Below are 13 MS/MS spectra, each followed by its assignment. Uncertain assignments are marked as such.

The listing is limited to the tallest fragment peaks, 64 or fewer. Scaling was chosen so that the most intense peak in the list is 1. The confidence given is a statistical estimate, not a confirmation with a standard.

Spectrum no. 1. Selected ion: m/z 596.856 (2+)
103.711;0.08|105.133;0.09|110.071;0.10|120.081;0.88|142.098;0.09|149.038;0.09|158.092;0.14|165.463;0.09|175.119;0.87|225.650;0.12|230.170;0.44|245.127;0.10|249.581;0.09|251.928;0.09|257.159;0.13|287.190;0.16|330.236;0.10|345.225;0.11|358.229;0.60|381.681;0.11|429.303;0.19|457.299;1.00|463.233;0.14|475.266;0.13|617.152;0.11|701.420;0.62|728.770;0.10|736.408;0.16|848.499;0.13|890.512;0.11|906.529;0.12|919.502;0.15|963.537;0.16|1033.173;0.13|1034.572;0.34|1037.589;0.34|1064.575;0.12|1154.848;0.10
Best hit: (tmt)-GAVPFFAVR (confident, 98%)
Assigned peaks: [(457.299, "b3"), (120.081, "immonium F"), (175.119, "y1"), (701.420, "b5"), (358.229, "b2"), (230.170, "whole tag"), (429.303, "a3"), (287.190, "b1"), (736.408, "y6"), (463.233, "int. PFFA"), (158.092, "y1-NH3"), (257.159, "y2-NH3"), (475.266, "y4-NH3"), (848.499, "b6"), (906.529, "y8"), (345.225, "y3"), (245.127, "int. PF"), (330.236, "a2")]

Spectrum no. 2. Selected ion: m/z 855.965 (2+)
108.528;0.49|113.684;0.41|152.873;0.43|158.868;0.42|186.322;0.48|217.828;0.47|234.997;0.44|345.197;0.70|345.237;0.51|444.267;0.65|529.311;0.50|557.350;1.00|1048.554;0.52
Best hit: (tmt)-DVIVPENGEPVGTR (probable, 90%)
Assigned peaks: [(557.350, "b3"), (345.197, "b1"), (444.267, "b2"), (529.311, "y5")]

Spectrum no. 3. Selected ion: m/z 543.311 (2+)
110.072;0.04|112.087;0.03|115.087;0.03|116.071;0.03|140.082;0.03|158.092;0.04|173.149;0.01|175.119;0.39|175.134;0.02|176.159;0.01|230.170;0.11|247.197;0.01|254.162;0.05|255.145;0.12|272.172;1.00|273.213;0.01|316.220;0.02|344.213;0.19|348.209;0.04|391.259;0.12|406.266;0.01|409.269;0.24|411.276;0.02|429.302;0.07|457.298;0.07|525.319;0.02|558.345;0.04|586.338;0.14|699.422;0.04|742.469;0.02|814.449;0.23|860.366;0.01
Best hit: (tmt)-NIELDPR (confident, 99%)
Assigned peaks: [(272.172, "y2"), (175.119, "y1"), (814.449, "b5"), (344.213, "b1"), (586.338, "b3"), (255.145, "y2-NH3"), (230.170, "whole tag"), (429.302, "a2"), (457.298, "b2"), (254.162, "y2-H2O"), (699.422, "b4"), (158.092, "y1-NH3"), (558.345, "a3"), (112.087, "immonium R-NH3"), (316.220, "a1")]

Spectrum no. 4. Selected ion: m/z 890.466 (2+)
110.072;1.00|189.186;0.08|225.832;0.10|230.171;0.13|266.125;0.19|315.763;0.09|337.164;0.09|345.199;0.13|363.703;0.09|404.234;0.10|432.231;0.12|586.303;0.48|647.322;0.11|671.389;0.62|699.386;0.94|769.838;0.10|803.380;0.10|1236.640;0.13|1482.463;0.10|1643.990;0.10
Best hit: (tmt)-DSPGIPPSANAHQLF (probable, 90%)
Assigned peaks: [(110.072, "immonium H"), (699.386, "b5"), (671.389, "a5"), (586.303, "b4"), (266.125, "int. HQ"), (345.199, "b1"), (230.171, "whole tag"), (1236.640, "b11"), (432.231, "b2"), (404.234, "a2"), (337.164, "int. AHQ")]

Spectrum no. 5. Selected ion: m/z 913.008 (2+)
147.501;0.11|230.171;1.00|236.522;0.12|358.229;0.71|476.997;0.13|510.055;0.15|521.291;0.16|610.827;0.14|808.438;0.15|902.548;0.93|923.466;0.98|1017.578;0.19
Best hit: (tmt)-QYSTVDGPLTASK(tmt) (probable, 90%)
Assigned peaks: [(230.171, "whole tag"), (923.466, "b6"), (902.548, "y7"), (358.229, "b1"), (1017.578, "y8"), (521.291, "b2"), (808.438, "b5")]

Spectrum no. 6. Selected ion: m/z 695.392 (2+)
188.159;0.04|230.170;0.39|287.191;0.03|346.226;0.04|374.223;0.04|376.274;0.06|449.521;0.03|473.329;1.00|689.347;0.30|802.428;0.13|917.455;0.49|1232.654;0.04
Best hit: (tmt)-GSWEIDPK(tmt) (confident, 99%)
Assigned peaks: [(473.329, "y2"), (917.455, "b6"), (230.170, "whole tag"), (689.347, "b4"), (802.428, "b5"), (376.274, "y1"), (346.226, "a2"), (374.223, "b2"), (287.191, "b1")]

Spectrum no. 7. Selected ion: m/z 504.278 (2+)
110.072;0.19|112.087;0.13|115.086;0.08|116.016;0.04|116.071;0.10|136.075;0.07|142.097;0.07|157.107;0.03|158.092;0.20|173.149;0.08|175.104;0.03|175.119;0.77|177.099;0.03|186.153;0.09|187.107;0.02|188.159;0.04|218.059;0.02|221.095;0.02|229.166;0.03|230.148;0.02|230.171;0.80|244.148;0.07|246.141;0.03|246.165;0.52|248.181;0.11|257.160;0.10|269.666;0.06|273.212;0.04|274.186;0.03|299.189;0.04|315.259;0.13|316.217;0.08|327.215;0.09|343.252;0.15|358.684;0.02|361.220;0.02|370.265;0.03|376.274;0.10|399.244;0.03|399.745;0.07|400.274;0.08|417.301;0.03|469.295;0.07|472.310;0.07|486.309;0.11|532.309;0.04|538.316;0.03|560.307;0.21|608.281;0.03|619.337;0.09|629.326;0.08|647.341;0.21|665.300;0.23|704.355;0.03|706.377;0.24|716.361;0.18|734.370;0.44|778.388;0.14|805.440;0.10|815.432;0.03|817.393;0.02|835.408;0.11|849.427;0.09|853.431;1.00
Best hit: (tmt)-LGC(cam)SSVR (confident, 99%)
Assigned peaks: [(230.171, "whole tag"), (175.119, "y1"), (734.370, "b5"), (706.377, "a5"), (665.300, "y6"), (647.341, "b4"), (560.307, "b3"), (158.092, "y1-NH3"), (716.361, "b5-H2O"), (343.252, "b1"), (315.259, "a1"), (112.087, "immonium R-NH3"), (257.160, "y2-NH3"), (400.274, "b2"), (629.326, "b4-H2O"), (532.309, "a3"), (608.281, "y5"), (274.186, "y2"), (815.432, "b6-H2O"), (157.107, "y1-H2O"), (361.220, "y3")]

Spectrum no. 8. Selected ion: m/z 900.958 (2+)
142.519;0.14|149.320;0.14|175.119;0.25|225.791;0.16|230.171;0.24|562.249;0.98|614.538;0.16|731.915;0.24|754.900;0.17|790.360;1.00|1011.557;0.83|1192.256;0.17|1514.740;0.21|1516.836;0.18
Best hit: (tmt)-GC(cam)DVEPQALNEAIR (probable, 90%)
Assigned peaks: [(790.360, "b5"), (562.249, "b3"), (1011.557, "y9"), (175.119, "y1"), (230.171, "whole tag"), (1514.740, "y13")]

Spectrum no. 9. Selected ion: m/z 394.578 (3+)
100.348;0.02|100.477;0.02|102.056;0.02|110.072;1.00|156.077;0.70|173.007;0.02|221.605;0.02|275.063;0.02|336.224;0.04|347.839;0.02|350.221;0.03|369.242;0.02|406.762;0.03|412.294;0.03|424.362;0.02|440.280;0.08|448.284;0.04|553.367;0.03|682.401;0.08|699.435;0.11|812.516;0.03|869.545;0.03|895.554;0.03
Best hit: (tmt)-RAIELTLH (possible, 60%)
Assigned peaks: [(110.072, "immonium H"), (156.077, "y1"), (699.435, "b4"), (440.280, "b2-NH3"), (448.284, "b6-H2O 2+"), (812.516, "b5"), (553.367, "b3-NH3"), (895.554, "b6-H2O"), (350.221, "b4 2+"), (406.762, "b5 2+"), (102.056, "immonium E")]

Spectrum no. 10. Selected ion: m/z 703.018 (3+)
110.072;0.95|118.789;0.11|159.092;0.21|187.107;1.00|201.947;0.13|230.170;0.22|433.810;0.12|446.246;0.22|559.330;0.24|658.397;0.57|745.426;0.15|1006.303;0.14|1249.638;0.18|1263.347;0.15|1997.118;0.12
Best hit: (tmt)-SELVSWADGGQHSSIHPA (probable, 90%)
Assigned peaks: [(187.107, "y2"), (110.072, "immonium H"), (658.397, "b4"), (559.330, "b3"), (446.246, "b2"), (230.170, "whole tag"), (159.092, "immonium W"), (745.426, "b5")]

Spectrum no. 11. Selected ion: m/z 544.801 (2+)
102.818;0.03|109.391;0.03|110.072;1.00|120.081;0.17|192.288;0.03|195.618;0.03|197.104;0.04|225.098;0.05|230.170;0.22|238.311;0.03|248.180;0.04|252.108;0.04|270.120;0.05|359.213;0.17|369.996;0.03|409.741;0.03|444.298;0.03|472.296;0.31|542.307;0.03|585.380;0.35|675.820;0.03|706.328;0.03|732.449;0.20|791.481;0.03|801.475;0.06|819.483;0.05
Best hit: (tmt)-ELLFSHN (probable, 95%)
Assigned peaks: [(110.072, "immonium H"), (585.380, "b3"), (472.296, "b2"), (230.170, "whole tag"), (732.449, "b4"), (120.081, "immonium F"), (359.213, "b1"), (801.475, "b5-H2O"), (225.098, "int. SH"), (819.483, "b5"), (270.120, "y2"), (197.104, "int. SH-CO"), (252.108, "y2-H2O"), (444.298, "a2"), (791.481, "a5")]

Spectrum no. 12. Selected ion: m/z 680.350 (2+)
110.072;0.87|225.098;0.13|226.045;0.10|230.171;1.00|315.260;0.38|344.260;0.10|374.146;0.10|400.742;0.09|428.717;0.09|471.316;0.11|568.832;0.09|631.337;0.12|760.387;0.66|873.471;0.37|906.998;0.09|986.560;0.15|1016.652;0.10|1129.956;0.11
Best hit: (tmt)-VAAC(cam)ELLHSM (confident, 99%)
Assigned peaks: [(230.171, "whole tag"), (110.072, "immonium H"), (760.387, "b5"), (873.471, "b6"), (986.560, "b7"), (225.098, "int. HS"), (631.337, "b4"), (471.316, "b3"), (374.146, "y3")]

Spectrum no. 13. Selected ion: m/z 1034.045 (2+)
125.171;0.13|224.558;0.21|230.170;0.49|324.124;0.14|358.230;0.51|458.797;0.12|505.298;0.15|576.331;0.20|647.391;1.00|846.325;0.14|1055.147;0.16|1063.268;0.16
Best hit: (tmt)-QFALELNEMDPSSK(tmt) (probable, 90%)
Assigned peaks: [(647.391, "y4"), (358.230, "b1"), (230.170, "whole tag"), (576.331, "b3"), (505.298, "b2")]

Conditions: Organism of origin: Homo sapiens. Kinobeads competition pull-down with PARP inhibitors (olaparib, talazoparib, niraparib) in a lysate mix of human cell lines and placenta, in a 9-point dose-response with TMT quantification. The aim is to find kinase off-targets of each inhibitor. The protease used was trypsin.